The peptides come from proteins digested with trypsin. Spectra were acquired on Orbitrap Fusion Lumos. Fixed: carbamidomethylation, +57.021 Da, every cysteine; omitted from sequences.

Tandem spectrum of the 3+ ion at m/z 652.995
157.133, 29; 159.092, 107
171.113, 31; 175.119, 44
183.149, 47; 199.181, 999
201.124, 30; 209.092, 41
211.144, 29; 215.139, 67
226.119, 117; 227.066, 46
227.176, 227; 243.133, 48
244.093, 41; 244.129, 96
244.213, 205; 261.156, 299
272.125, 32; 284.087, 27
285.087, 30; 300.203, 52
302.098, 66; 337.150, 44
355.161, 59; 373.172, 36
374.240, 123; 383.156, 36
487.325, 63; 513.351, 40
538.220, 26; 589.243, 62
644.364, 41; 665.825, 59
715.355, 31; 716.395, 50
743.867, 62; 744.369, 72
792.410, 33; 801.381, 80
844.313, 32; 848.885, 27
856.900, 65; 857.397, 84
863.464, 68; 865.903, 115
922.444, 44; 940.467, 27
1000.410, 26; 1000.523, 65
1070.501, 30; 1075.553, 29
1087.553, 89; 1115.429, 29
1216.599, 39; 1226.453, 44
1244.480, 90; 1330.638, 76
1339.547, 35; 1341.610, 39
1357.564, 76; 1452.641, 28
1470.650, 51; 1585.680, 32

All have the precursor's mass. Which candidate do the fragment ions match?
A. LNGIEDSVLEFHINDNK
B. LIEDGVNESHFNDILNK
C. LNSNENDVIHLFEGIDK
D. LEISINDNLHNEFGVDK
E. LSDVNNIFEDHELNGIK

The answer is LIEDGVNESHFNDILNK, option B.

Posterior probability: 0.99
Labelled peaks:
  199.181 a2
  261.156 y2
  227.176 b2
  374.240 y3
  865.903 y15^2+
  244.129 y2-NH3
  1087.553 y9
  857.397 y15-NH3^2+
  801.381 y14^2+
  1330.638 y11
  744.369 y13^2+ iso1
  863.464 y7
  215.139 internal IE-CO
  302.098 internal EDG
  1000.523 y8
  856.900 y15-H2O^2+
  487.325 y4
  743.867 y13^2+
  665.825 y11^2+
  1470.650 b13
  716.395 y6
  243.133 internal IE
  922.444 y16^2+
  244.093 internal NE
  1216.599 y10
  272.125 internal DGV
  715.355 y12^2+
  1452.641 b13-H2O
  284.087 internal EDG-H2O